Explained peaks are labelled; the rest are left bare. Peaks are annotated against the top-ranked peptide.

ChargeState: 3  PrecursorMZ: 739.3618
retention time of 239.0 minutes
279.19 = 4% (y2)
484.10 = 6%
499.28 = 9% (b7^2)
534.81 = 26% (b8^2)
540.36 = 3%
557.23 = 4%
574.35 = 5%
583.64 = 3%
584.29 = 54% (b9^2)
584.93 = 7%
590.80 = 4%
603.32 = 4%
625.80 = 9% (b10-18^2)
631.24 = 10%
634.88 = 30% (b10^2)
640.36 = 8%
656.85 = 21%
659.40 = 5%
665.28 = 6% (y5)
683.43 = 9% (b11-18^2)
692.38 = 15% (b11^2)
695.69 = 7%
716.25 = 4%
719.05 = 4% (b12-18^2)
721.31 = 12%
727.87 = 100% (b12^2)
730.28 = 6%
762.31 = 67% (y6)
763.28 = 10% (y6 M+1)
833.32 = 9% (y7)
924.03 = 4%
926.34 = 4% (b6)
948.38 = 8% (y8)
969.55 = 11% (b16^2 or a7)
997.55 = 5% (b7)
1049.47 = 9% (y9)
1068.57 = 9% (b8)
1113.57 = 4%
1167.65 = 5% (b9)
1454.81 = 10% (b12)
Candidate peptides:
* (tmt)-ALYEGYAAVTDAPPEC(cam)FL - firm, 99%
PTMs: a TMT 6/10/11-plex tag on the N-terminus and carbamidomethylation on C16; Formula: C99[13C]4H151N20[15N]O31S; Calculated monoisotopic mass: 2215.0710 Da; Error: -3.4 ppm; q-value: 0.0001; Precursor neutral mass: 2215.064 Da; Order taken from the database: A1-Y6, P14-C16, F17-L18

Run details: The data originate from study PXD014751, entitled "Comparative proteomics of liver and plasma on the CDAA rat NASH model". Species sampled: Rattus norvegicus. Recorded for this sample: strain: Han Wistar (RjHan:WI); time: 12 weeks on diet; diet: CDAA and CSAA animals mixed in one TMT plex. The protein sample was treated with trypsin for digestion. MS instrument: Orbitrap Fusion Lumos | fragmentation: CID. Fragments were measured at unit resolution, so match them within 0.5 m/z.